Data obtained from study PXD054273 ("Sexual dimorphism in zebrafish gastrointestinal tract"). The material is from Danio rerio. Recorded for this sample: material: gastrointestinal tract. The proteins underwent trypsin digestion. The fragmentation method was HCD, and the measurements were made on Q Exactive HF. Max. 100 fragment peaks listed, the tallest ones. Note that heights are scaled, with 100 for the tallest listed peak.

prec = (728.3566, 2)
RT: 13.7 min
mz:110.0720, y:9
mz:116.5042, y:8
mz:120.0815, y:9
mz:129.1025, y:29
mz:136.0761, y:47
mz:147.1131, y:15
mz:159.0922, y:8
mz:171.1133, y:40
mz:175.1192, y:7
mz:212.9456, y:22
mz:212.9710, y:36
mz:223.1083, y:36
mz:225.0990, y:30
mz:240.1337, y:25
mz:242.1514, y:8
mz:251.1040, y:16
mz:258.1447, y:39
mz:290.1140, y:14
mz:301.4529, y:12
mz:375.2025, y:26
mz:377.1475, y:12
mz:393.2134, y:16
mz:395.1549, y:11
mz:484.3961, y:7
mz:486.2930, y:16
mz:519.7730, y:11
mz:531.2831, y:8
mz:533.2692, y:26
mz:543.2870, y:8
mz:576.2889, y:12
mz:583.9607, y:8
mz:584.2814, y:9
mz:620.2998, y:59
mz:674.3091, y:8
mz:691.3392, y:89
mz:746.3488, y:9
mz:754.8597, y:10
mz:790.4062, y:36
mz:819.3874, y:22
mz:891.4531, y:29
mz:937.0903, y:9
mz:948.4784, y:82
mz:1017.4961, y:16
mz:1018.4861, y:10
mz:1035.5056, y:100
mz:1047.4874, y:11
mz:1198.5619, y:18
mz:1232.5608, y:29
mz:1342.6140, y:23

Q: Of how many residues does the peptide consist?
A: 15 residues long.

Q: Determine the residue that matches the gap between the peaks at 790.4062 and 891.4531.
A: The difference is 101.0469, which corresponds to threonine (T), residue mass 101.0477.

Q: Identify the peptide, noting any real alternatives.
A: IGSYSGTVASGTNNK, confident, 99%

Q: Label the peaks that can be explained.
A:
1035.5056  y11
691.3392  y7
948.4784  y10
620.2998  y6
136.0761  immonium Y
171.1133  b2
258.1447  b3
223.1083  int SY-CO
790.4062  y8
891.4531  y9
129.1025  y1-H2O
375.2025  y3
533.2692  y5
240.1337  b3-H2O
1342.6140  y14
1198.5619  y12
251.1040  int SY
1017.4961  y11-H2O
147.1131  y1
395.1549  int GSYS
1018.4861  y11-NH3
674.3091  y7-NH3

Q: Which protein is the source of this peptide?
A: Uncharacterized protein isoform X1 (si:ch211-240l19.7, A0AC58J8M0), residues 116 to 130.

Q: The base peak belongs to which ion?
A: Peak at m/z 1035.5056, assigned y11: the last 11 residues (SGTVASGTNNK), charge 1+.

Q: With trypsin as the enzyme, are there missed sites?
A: No missed sites.